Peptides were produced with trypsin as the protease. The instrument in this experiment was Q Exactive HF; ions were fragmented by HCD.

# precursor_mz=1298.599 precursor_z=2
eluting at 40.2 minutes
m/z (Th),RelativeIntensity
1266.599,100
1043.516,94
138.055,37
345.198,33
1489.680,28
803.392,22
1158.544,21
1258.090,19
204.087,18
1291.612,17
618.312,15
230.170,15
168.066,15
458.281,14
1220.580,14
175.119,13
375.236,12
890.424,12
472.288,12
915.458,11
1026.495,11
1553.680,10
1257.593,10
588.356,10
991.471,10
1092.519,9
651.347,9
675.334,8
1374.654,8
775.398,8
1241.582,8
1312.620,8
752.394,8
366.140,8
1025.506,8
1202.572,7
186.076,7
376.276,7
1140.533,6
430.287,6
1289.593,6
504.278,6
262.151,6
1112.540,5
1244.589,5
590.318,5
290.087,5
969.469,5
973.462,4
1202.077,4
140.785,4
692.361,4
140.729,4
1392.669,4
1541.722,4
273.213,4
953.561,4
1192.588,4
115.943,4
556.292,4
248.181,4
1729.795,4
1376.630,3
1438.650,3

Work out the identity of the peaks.
175.119: y1, 262.151: y2, 375.236: y3, 504.278: y4, 651.347: y5, 752.394: y6, 915.458: y7, 1043.516: y8, 1158.544: y9, 345.198: b1, 458.281: b2, 618.312: b3, 675.334: b4, 803.392: b5, 890.424: b6, 991.471: b7, 1092.519: b8, 1220.580: b9, 1291.612: b10, 1438.650: b11, 1553.680: b12, 1025.506: y8-H2O, 1026.495: y8-NH3, 1140.533: y9-H2O, 1241.582: y10-CH4SO, 1312.620: y11-CH4SO, 1541.722: y13-CH4SO, 1729.795: y15-CH4SO, 973.462: b7-H2O, 1202.572: b9-H2O, 1374.654: b11-CH4SO, 1489.680: b12-CH4SO, 430.287: a2, 590.318: a3, 775.398: a5, 1192.588: a9, 1266.599: precursor-CH4SO^2+, 1289.593: precursor-H2O^2+, 230.170: intact tag

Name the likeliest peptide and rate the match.
(tmt)-DLC(cam)GQSTTQAM(ox)DQYTFELSR
Confidence: 99%

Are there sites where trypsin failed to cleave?
Count: 0.

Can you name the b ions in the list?
b1, b2, b3, b4, b5, b6, b7, b8, b9, b10, b11 and b12.

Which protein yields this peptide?
Vitamin D-binding protein (Gc, P21614), residues 333 to 352.